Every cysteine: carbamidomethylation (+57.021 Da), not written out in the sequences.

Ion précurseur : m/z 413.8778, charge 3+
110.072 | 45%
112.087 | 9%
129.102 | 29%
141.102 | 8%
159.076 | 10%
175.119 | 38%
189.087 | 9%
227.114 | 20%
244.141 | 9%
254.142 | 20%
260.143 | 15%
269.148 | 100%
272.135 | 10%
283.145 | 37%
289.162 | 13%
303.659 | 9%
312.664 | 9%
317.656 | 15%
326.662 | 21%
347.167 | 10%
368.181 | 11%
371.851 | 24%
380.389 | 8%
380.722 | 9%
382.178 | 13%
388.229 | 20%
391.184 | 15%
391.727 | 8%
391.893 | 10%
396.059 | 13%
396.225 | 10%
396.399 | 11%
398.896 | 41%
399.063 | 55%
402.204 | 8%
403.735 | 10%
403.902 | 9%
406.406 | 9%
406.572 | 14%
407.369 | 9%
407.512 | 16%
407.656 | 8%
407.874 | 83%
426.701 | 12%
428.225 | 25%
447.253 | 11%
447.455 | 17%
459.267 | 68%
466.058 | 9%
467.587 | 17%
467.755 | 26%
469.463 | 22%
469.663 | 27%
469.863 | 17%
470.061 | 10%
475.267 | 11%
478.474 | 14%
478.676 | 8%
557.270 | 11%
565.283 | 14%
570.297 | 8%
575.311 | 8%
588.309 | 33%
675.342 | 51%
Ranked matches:
- SRPSHSEAVNR (0.99)
Modifications: none
Theoretical neutral mass: 1238.6116 Da
Mass error: -0.0 ppm
Matched intensity: 44%
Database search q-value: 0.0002
Precursor neutral mass: 1238.612 Da
Stretches of unproven order: S1-R2, P3-S4
Annotation: p-H2O^3+ (407.874) | y_4 (459.267) | y_6 (675.342) | immonium H (110.072) | y_1 (175.119) | b_5^2+ (283.145) | y_5 (588.309) | b_4 (428.225) | b_6^2+ (326.662) | y_3 (388.229) | b_2-NH3 (227.114) | b_7^2+ (391.184) | b_6-H2O^2+ (317.656) | b_5 (565.283) | b_7-H2O^2+ (382.178) | y_2 (289.162) | b_8^2+ (426.701) | y_2-NH3 (272.135) | b_2 (244.141) | immonium R-NH3 (112.087) | y_5-H2O (570.297)

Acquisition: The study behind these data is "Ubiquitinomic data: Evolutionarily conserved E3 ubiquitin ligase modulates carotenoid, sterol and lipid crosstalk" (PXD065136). Sample origin: Phaffia rhodozyma. Conditions of this sample: strain: CBS 6938; genotype: wild type; material: cells; time: 12 h culture; extract: K-ε-GG ubiquitin remnant peptide enrichment. The sample was digested using trypsin. Spectra were recorded on Q Exactive HF-X using HCD fragmentation.